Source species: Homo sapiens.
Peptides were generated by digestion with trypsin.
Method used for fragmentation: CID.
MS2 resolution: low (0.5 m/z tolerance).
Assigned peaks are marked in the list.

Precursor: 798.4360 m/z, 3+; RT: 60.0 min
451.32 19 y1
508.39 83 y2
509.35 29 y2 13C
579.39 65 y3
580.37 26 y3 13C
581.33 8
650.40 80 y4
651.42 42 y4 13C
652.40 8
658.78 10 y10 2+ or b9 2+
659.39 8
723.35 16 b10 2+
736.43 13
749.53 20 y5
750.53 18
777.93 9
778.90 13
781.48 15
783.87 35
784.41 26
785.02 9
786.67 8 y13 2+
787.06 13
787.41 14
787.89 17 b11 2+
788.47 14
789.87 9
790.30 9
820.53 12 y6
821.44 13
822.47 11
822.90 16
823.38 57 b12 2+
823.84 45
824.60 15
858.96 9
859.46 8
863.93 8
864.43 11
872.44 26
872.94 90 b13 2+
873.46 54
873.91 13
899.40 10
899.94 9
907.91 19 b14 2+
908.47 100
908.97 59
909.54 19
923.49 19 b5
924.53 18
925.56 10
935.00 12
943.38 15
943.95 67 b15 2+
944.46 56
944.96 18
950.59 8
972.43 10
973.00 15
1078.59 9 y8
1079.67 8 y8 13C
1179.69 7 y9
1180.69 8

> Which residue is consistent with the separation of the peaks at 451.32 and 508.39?
gap=57.07; residue=glycine (G); residue mass=57.02

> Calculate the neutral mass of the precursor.
The neutral mass is 2392.286 Da, from (m/z − 1.00728) × 3.

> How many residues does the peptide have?
Residue count: 17.

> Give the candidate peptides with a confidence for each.
[TMTpro]-ELFQTPGHTEEAVAAGK[TMTpro]
Match confidence: 0.99
Lower-ranked matches: none

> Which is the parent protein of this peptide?
Proliferation marker protein Ki-67 (MKI67, P46013), residues 1351 to 1367.